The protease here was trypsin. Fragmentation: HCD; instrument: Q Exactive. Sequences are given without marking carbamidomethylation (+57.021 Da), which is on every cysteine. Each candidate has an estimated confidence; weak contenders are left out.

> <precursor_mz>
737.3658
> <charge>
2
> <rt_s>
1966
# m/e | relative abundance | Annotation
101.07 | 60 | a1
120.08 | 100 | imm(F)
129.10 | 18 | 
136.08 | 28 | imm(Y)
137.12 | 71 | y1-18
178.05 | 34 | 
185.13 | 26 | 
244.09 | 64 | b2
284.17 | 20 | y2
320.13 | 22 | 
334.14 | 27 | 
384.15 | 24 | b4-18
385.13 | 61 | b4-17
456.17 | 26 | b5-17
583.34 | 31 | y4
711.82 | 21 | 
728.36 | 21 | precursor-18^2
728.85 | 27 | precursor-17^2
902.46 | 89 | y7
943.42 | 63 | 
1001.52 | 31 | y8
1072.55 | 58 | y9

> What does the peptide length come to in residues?
It has 13 residues.

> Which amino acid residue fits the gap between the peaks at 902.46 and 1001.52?
Spacing 99.06 -> valine (V), residue mass 99.07.

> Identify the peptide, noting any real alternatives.
- QDSAAVGFDYK(+8.01)EK(+8.01) (high, 99%)

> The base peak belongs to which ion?
The peak at m/z 120.08 comes from imm(F), that is, the immonium ion of phenylalanine.

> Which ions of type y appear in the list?
y2, y4, y7, y8 and y9.